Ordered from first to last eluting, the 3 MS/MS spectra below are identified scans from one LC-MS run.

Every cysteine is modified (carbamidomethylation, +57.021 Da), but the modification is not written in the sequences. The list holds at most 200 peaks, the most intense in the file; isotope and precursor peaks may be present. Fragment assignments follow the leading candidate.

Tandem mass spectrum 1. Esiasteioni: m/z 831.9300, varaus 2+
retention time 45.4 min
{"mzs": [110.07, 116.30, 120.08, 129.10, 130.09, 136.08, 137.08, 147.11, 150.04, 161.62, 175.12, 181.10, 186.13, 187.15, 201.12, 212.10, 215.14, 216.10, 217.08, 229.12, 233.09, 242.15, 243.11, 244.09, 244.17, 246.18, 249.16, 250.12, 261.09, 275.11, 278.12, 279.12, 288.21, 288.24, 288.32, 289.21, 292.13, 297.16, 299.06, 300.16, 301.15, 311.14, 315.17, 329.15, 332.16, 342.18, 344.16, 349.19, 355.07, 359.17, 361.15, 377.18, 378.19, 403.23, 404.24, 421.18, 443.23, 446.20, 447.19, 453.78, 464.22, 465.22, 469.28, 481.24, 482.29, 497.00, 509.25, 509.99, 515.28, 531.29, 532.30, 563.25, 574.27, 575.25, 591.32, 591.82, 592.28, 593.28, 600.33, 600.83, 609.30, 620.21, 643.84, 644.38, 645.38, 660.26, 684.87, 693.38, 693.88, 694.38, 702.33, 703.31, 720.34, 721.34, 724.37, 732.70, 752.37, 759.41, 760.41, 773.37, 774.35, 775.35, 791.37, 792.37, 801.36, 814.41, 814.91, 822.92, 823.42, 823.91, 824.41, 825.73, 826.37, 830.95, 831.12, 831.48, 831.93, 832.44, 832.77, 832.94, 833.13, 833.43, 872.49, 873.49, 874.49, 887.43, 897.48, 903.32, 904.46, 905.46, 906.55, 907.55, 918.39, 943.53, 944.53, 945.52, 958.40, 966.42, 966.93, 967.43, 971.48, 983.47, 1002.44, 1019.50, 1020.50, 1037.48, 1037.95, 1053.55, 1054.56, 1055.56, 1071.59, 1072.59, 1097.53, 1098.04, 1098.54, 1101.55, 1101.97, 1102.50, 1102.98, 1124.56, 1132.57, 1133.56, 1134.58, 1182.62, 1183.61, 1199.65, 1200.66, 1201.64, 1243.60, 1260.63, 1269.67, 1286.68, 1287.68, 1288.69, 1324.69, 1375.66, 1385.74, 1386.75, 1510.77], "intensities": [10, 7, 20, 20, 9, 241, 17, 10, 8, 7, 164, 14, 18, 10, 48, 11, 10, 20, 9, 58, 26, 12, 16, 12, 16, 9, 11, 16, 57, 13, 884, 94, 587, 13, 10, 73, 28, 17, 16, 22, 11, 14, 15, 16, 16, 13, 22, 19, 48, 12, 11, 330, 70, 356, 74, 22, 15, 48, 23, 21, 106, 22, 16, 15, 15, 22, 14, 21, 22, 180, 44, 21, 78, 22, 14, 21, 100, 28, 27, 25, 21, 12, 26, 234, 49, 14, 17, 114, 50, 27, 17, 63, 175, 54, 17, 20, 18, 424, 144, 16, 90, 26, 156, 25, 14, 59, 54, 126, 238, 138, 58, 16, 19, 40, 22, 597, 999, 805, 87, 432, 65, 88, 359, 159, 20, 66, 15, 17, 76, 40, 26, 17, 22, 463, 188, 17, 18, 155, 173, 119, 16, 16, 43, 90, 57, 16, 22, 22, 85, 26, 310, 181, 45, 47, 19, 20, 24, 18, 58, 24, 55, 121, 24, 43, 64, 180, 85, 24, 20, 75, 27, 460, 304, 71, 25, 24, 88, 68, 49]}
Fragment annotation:
175.12 → y(1) +R
288.21 → y(2) +L
403.23 → y(3) +N[Deamidated]
531.29 → y(4) +Q
644.38 → y(5) +L
759.41 → y(6) +D
872.49 → y(7) +L
943.53 → y(8) +A
1071.59 → y(9) +Q
1199.65 → y(10) +Q
1286.68 → y(11) +S
643.84 → y(11)^2
693.38 → y(12)^2 +V
278.12 → b(2) +YN
377.18 → b(3) +V
464.22 → b(4) +S
592.28 → b(5) +Q
720.34 → b(6) +Q
791.37 → b(7) +A
904.46 → b(8) +L
1132.57 → b(10) +DL
1260.63 → b(11) +Q
1375.66 → b(12) +N[Deamidated]
1054.56 → y(9)-NH3
1182.62 → y(10)-NH3
591.32 → y(10)-H2O^2
591.82 → y(10)-NH3^2
684.87 → y(12)-NH3^2
261.09 → b(2)-NH3
359.17 → b(3)-H2O
446.20 → b(4)-H2O
447.19 → b(4)-NH3
574.27 → b(5)-H2O
575.25 → b(5)-NH3
702.33 → b(6)-H2O
703.31 → b(6)-NH3
773.37 → b(7)-H2O
774.35 → b(7)-NH3
887.43 → b(8)-NH3
1243.60 → b(11)-NH3
250.12 → a(2)
349.19 → a(3)
822.92 → parent-H2O^2
823.42 → parent-NH3^2
831.93 → parent^2
201.12 → int LD-CO
216.10 → int SQ
229.12 → int LD
242.15 → int LQ
244.09 → int QN[Deamidated]
297.16 → int VSQ-H2O
300.16 → int ALD
301.15 → int NVS
315.17 → int VSQ
344.16 → int SQQ
443.23 → int VSQQ
136.08 → Y immonium
137.08 → Y immonium 13C
279.12 → b(2) 13C
289.21 → y(2) 13C
378.19 → b(3) 13C
404.24 → y(3) 13C
465.22 → b(4) 13C
532.30 → y(4) 13C
593.28 → b(5) 13C
645.38 → y(5) 13C
693.88 → y(12)^2 13C
694.38 → y(12)^2 13C2
721.34 → b(6) 13C
760.41 → y(6) 13C
775.35 → b(7)-NH3 13C
792.37 → b(7) 13C
873.49 → y(7) 13C
874.49 → y(7) 13C2
905.46 → b(8) 13C
944.53 → y(8) 13C
1055.56 → y(9)-NH3 13C
1072.59 → y(9) 13C
1200.66 → y(10) 13C
1287.68 → y(11) 13C
1288.69 → y(11) 13C2
Rank 1: YNVSQQALDLQN[Deamidated]LR
Confidence in the match: 99%
Alternative assignments: none
Mass error: +4.9 ppm
Bonds covered: 12 of 13
Observed mass: 1661.845 Da

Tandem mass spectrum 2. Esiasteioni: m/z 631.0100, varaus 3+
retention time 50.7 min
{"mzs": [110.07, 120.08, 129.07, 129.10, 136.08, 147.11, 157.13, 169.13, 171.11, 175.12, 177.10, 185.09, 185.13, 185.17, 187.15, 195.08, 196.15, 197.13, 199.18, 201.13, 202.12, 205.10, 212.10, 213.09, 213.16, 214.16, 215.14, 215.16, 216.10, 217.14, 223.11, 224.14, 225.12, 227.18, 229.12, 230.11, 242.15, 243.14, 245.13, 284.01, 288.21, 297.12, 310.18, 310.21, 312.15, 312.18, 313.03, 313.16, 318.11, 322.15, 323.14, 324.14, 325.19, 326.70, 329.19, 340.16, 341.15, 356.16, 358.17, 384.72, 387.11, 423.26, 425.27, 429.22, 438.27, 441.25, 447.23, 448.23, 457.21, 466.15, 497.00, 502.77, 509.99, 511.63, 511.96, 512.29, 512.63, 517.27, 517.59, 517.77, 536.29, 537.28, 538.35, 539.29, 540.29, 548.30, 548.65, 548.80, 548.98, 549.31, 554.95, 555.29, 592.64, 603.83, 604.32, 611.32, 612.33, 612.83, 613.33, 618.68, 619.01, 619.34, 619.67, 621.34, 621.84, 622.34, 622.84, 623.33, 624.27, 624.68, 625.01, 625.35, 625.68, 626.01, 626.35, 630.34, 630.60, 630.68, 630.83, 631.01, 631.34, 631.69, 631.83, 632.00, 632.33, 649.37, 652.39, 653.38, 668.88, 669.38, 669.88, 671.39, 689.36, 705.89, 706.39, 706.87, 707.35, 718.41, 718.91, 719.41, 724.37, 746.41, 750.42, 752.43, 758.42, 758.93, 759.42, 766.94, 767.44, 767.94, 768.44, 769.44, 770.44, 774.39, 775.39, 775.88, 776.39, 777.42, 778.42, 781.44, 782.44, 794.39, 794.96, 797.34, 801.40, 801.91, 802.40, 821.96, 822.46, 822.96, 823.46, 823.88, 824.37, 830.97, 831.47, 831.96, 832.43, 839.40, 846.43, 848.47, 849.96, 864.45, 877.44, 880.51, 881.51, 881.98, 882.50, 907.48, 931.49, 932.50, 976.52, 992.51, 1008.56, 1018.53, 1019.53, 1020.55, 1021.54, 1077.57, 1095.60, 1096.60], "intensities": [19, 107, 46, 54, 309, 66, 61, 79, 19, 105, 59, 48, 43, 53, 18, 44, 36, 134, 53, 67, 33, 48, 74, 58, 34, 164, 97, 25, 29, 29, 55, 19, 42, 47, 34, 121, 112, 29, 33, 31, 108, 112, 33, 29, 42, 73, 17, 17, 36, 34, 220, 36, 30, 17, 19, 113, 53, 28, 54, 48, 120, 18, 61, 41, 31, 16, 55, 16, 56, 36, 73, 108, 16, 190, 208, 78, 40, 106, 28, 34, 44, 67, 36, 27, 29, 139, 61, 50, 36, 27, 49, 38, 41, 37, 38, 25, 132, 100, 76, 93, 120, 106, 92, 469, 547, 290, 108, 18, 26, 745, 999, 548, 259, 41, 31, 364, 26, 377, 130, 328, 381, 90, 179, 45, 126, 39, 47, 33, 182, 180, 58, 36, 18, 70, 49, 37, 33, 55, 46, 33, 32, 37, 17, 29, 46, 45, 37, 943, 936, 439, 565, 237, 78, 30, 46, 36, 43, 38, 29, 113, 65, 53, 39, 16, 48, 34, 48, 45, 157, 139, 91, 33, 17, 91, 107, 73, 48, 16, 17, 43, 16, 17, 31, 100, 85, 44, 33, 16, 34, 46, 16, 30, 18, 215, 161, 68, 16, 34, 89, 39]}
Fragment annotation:
175.12 → y(1) +R
312.18 → y(2) +H
425.27 → y(3) +L
538.35 → y(4) +L
652.39 → y(5) +N
326.70 → y(5)^2
781.44 → y(6) +E
880.51 → y(7) +V
1008.56 → y(8) +Q
1095.60 → y(9) +S
548.30 → y(9)^2
612.33 → y(10)^2 +Q
668.88 → y(11)^2 +L
718.41 → y(12)^2 +V
766.94 → y(13)^2 +P
511.63 → y(13)^3
830.97 → y(14)^2 +Q
230.11 → b(2) +QT
358.17 → b(3) +Q
603.83 → y(10)-NH3^2
758.42 → y(13)-NH3^2
821.96 → y(14)-H2O^2
822.46 → y(14)-NH3^2
212.10 → b(2)-H2O
213.09 → b(2)-NH3
340.16 → b(3)-H2O
341.15 → b(3)-NH3
536.29 → b(5)-H2O
537.28 → b(5)-NH3
649.37 → b(6)-H2O
992.51 → b(9)-H2O
202.12 → a(2)
624.68 → parent-H2O^3
625.01 → parent-NH3^3
169.13 → int PV-CO
185.17 → int VL-CO
197.13 → int PV
199.18 → int LL-CO
201.13 → int VE-CO
213.16 → int VL
214.16 → int LQ-CO
216.10 → int QS
227.18 → int LL
229.12 → int VE
242.15 → int LQ
310.21 → int PVL
325.19 → int QPV
329.19 → int LQS
438.27 → int QPVL
110.07 → H immonium
215.16 → int LQ-CO 13C
511.96 → y(13)^3 13C
512.29 → y(13)^3 13C2
512.63 → y(13)^3 13C3
548.80 → y(9)^2 13C
612.83 → y(10)^2 13C
613.33 → y(10)^2 13C2
625.35 → parent-NH3^3 13C
625.68 → parent-NH3^3 13C2
669.38 → y(11)^2 13C
669.88 → y(11)^2 13C2
718.91 → y(12)^2 13C
719.41 → y(12)^2 13C2
758.93 → y(13)-NH3^2 13C
767.44 → y(13)^2 13C
767.94 → y(13)^2 13C2
768.44 → y(13)^2 13C3
782.44 → y(6) 13C
822.96 → y(14)-NH3^2 13C
823.46 → y(14)-NH3^2 13C2
831.47 → y(14)^2 13C
881.51 → y(7) 13C
1096.60 → y(9) 13C
Rank 1: QTQPVLQSQVENLLHR isolated at M+1
Confidence in the match: 90%
Alternative assignments: none
Bonds covered: 14 of 15
Observed mass: 1890.008 Da (M+1 peak)

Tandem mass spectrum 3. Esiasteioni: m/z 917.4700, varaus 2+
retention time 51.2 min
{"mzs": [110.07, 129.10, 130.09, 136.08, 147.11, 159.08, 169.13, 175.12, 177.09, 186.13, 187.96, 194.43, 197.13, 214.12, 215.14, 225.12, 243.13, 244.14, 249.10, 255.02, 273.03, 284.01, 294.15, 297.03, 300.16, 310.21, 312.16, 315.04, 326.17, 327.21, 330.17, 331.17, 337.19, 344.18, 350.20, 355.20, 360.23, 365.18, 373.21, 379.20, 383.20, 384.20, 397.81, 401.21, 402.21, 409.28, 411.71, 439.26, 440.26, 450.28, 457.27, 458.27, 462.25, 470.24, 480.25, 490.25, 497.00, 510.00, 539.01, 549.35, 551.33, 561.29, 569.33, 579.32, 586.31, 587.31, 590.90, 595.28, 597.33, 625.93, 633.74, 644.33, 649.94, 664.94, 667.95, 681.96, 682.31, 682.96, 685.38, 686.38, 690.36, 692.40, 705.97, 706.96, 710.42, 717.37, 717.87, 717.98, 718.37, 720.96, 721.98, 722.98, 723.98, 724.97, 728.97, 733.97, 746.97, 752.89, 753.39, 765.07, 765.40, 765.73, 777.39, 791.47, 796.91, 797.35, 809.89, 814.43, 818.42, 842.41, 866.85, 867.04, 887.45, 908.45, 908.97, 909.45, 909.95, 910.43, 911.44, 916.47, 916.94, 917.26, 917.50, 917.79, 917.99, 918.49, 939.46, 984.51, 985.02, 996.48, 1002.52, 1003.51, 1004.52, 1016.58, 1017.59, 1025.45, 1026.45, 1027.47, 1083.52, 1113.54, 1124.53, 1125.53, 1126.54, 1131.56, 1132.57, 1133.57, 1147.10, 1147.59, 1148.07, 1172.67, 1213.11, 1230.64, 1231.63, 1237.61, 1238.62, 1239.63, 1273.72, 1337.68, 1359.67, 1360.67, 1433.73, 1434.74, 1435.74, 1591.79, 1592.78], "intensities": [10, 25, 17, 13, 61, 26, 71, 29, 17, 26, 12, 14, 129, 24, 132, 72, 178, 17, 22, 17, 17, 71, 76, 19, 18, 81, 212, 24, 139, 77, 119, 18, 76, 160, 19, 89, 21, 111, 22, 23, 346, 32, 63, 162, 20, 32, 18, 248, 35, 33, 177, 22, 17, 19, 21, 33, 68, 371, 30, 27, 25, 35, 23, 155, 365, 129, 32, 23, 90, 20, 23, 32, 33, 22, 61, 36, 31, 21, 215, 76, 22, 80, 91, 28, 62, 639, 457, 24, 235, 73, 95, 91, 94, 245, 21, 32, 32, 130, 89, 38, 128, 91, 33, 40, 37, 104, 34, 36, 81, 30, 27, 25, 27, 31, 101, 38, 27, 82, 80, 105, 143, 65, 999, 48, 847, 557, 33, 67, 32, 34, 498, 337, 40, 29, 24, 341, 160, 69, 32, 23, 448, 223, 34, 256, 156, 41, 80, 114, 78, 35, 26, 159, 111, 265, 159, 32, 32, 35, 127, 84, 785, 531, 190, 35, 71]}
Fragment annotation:
147.11 → y(1) +K
379.20 → y(3) +TM
595.28 → y(5) +SE
682.31 → y(6) +S
797.35 → y(7) +D
910.43 → y(8) +I
1025.45 → y(9) +D
1124.53 → y(10) +V
1237.61 → y(11) +I
1433.73 → y(13) +PV
717.37 → y(13)^2
752.89 → y(14)^2 +A
1591.79 → y(15) +S
243.13 → b(2) +EL
330.17 → b(3) +S
401.21 → b(4) +A
597.33 → b(6) +PV
710.42 → b(7) +I
129.10 → y(1)-H2O
130.09 → y(1)-NH3
225.12 → b(2)-H2O
312.16 → b(3)-H2O
383.20 → b(4)-H2O
480.25 → b(5)-H2O
579.32 → b(6)-H2O
692.40 → b(7)-H2O
791.47 → b(8)-H2O
215.14 → a(2)
373.21 → a(4)
569.33 → a(6)
159.08 → int SA
169.13 → int PV-CO
197.13 → int PV
310.21 → int PVI
355.20 → int SAPV
409.28 → int PVIV
331.17 → b(3) 13C
384.20 → b(4)-H2O 13C
402.21 → b(4) 13C
717.87 → y(13)^2 13C
718.37 → y(13)^2 13C2
753.39 → y(14)^2 13C
911.44 → y(8) 13C
1026.45 → y(9) 13C
1125.53 → y(10) 13C
1126.54 → y(10) 13C2
1238.62 → y(11) 13C
1434.74 → y(13) 13C
1435.74 → y(13) 13C2
Rank 1: ELSAPVIVDIDSSETMK
Confidence in the match: 99%
Alternative assignments: none
Mass error: +9.6 ppm
Bonds covered: 12 of 16
Observed mass: 1832.925 Da

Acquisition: The analysed material came from Homo sapiens. Proteins were digested with trypsin. Dissociation method: HCD.